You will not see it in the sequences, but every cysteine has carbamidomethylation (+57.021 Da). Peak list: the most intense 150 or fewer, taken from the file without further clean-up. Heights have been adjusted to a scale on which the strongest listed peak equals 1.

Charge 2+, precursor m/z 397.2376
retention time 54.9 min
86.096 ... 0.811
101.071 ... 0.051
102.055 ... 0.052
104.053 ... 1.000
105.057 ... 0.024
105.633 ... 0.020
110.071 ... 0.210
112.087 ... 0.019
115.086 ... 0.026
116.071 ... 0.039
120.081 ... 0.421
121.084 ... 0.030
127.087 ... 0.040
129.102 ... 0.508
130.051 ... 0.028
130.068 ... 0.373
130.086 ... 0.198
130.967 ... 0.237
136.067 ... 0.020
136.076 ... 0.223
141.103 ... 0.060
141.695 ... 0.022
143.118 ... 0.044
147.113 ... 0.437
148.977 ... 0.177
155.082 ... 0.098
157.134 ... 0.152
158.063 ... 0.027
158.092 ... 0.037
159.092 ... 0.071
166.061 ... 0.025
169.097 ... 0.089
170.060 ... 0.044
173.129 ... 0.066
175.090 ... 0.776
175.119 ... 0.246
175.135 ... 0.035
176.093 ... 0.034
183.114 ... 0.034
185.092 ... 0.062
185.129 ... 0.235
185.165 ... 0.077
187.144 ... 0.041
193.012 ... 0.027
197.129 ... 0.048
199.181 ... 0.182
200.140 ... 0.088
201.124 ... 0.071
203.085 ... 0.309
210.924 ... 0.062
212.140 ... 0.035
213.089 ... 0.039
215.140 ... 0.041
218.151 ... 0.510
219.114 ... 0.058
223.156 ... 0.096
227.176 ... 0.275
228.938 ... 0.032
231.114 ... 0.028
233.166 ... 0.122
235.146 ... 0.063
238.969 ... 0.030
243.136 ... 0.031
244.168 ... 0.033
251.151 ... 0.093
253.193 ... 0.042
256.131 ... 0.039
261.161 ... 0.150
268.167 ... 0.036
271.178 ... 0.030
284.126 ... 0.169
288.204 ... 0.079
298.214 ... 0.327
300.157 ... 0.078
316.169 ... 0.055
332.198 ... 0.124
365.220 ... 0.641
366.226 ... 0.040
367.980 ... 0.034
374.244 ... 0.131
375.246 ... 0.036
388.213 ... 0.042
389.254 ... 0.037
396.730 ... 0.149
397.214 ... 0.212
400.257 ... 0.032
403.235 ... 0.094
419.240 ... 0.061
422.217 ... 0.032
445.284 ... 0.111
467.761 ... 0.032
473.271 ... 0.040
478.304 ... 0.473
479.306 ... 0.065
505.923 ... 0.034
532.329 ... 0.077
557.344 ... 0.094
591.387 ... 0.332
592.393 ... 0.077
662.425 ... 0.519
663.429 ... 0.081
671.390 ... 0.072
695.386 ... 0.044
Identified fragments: y1 +K 147.11; y2 +A 218.15; y3 +F 365.22; y4 +L 478.30; y5 +I 591.39; y6 +A 662.43; b2 +MA 203.09; b3 +I 316.17; y1-H2O 129.10; y1-NH3 130.09; y2-H2O 200.14; y2-NH3 201.12; a2 175.09; int(AI-CO) 157.13; int(AI) 185.13; int(IL-CO) 199.18; int(FA) 219.11; int(IL) 227.18; int(LF-CO) 233.17; int(LF) 261.16; int(AIL) 298.21; int(LFA) 332.20; int(ILF) 374.24; int(AILF) 445.28; immonium L/I 86.10; immonium M 104.05; immonium F 120.08; immonium M iso1 105.06; immonium F iso1 121.08; a2 iso1 176.09; y3 iso1 366.23; int(ILF) iso1 375.25; y4 iso1 479.31; y5 iso1 592.39; y6 iso1 663.43
Top candidate: MAILFAK
Confidence: 99%
Other possibilities: none found
Mods: none
Intensity explained: 66%
Bond coverage: 6 of 6
Measured neutral mass: 792.461 Da
Order not shown by the fragments: none

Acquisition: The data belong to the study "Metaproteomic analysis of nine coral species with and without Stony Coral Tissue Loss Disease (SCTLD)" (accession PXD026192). Digestion: trypsin. Run on Orbitrap Fusion Lumos.